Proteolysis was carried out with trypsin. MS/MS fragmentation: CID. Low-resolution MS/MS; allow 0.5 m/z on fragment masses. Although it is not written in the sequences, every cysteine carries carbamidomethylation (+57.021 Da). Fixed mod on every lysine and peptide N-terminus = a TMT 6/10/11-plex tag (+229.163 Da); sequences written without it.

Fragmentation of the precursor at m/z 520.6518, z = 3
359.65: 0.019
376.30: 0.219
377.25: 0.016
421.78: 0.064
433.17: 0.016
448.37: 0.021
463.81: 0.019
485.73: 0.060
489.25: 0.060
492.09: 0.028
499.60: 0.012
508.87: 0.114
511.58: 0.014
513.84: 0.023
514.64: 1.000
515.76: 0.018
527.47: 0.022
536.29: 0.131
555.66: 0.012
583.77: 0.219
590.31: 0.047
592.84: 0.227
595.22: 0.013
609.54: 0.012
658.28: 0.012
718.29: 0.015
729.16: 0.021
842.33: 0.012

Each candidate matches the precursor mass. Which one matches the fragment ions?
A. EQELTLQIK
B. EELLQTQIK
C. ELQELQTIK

C = ELQELQTIK.

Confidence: high, 99%
Peak assignments:
ion	m/z
y1	376.30
y2	489.25
y3	590.31
b4	729.16
b5^2+	421.78
b6^2+	485.73
b7-18^2+	527.47
b8-18^2+	583.77
precursor-18^3+	514.64
y1 13C	377.25